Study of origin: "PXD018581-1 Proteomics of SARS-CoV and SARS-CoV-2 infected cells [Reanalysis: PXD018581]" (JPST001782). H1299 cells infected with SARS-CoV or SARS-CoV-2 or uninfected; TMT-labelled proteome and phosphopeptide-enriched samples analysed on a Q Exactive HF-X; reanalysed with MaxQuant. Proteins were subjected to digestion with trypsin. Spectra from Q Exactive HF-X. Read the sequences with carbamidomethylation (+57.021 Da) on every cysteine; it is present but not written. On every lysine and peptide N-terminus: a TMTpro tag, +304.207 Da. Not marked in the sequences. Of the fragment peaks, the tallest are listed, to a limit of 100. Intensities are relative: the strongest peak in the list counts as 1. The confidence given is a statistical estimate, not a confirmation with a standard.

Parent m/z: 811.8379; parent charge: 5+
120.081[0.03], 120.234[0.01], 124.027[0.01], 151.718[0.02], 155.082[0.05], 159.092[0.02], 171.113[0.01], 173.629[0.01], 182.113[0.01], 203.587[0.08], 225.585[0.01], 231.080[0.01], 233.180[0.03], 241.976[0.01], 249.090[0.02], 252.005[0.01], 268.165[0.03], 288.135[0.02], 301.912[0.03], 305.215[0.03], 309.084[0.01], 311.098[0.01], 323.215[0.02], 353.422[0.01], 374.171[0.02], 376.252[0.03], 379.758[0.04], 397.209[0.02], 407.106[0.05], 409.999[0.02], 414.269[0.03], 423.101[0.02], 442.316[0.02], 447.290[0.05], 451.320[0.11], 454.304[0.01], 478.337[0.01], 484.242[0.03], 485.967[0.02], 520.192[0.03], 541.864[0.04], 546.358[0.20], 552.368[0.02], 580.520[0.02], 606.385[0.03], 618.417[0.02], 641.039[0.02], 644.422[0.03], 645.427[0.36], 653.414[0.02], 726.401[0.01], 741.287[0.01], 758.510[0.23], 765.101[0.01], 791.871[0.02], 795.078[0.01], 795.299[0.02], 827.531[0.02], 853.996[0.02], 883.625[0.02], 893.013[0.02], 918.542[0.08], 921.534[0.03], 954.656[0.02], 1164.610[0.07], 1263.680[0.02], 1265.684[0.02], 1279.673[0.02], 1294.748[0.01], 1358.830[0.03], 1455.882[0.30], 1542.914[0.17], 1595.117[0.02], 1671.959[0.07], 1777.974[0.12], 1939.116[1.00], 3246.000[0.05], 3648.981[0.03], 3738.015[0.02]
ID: AAVVLCMDVGFTM[Oxidation]SNSIPGIESPFEQAKK (0.98)
PTMs: oxidation on M13; Formula: C161[13C]21H295N37[15N]6O53S3; Theoretical neutral mass: 4054.1399 Da; Intensity explained: 76%; Measured neutral mass: 4054.153 Da
Peak labels: 451.32 = y1, 883.63 = y2, 442.32 = y2^2+, 954.66 = y3, 541.86 = y4^2+, 606.39 = y5^2+, 1358.83 = y6, 1455.88 = y7, 485.97 = y7^3+, 1542.91 = y8, 1671.96 = y9, 921.53 = y11^2+, 1939.12 = y12, 376.25 = b1, 447.29 = b2, 546.36 = b3, 645.43 = b4, 758.51 = b5, 918.54 = b6, 1164.61 = b8, 1263.68 = b9, 155.08 = int(PG), 171.11 = int(AV), 231.08 = int(TM[Oxidation]-H2O), 249.09 = int(TM[Oxidation]), 268.17 = int(IPG), 374.17 = int(PFE), 397.21 = int(PGIE), 407.11 = int(CMD), 484.24 = int(PGIES), 520.19 = int(LCMD), 120.08 = imm. F, 305.22 = intact tag